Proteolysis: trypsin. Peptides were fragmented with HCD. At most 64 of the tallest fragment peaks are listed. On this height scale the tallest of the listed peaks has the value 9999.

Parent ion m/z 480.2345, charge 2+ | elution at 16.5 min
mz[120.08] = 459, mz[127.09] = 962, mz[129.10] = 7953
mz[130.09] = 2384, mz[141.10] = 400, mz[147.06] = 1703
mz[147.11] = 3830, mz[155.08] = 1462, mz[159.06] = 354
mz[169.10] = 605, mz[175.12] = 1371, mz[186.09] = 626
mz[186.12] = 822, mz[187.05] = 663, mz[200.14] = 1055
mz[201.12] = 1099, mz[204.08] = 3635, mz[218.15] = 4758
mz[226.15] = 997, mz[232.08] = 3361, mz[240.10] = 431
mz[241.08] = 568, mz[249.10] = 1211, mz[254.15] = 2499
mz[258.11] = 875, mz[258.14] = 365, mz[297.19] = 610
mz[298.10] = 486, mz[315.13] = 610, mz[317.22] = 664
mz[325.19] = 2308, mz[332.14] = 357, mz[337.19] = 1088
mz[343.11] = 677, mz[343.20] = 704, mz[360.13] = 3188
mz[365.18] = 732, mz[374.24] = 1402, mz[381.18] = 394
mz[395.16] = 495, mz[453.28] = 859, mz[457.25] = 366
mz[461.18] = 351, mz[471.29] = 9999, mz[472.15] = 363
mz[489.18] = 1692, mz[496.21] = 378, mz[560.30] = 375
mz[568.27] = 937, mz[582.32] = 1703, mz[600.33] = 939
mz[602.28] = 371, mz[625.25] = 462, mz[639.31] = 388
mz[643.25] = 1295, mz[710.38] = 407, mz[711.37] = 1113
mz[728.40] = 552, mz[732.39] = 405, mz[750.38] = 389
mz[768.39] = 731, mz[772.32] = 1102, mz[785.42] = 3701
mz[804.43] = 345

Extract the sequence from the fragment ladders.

Precursor (2+) at m/z 480.2345: neutral mass 958.454 Da.

Start at 19.018 (water plus a proton) and follow the y series from the C-terminus:
y1 147.11: +128.09 = K
y2 218.15: +71.04 = A
y3 317.22: +99.07 = V
y4 374.24: +57.02 = G
y5 471.29: +97.05 = P
y6 600.33: +129.04 = E
y7 728.40: +128.07 = Q
y8 785.42: +57.02 = G
Spacing between the final y ion and MH+: 174.04 = a gap that this step does not resolve

b ions read from the N-terminal end; the starting point is a proton (1.007):
b2 232.08: +231.07 = a gap that fits A + C(+57.02) (order open)
b3 360.13: +128.05 = Q
b4 489.18: +129.05 = E
b6 643.25: +154.07 = a gap that fits G + P (order open)
Spacing between the final b ion and MH+ minus water: 298.20 = a gap that this step does not resolve

These singly charged ions give only part of the sequence: {174.04}GQEPGVAK.

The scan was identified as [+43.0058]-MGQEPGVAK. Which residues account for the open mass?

174.04: [+43.0058]-M, 174.046 by calculation
The peptide's calculated mass is 958.454 Da.

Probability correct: 99%
Explained peaks: 471.29 y5+; 129.10 y1-H2O+; 218.15 y2+; 147.11 y1+; 785.42 y8+; 204.08 a2+; 232.08 b2+; 360.13 b3+; 254.15 int(PGV); 130.09 y1-NH3+; 325.19 int(PGVA); 147.06 a1+; 582.32 y6-H2O+; 489.18 b4+; 155.08 int(PG); 374.24 y4+; 643.25 b6+; 711.37 y7-NH3+; 201.12 y2-NH3+; 200.14 y2-H2O+; 127.09 int(PG-CO); 600.33 y6+; 258.11 int(QE); 768.39 y8-NH3+; 343.11 b3-NH3+; 317.22 y3+; 186.09 int(GQ); 315.13 int(GQE); 728.40 y7+; 625.25 b6-H2O+; 240.10 int(QE-H2O); 710.38 y7-H2O+; 472.15 b4-NH3+; 332.14 a3+; 461.18 a4+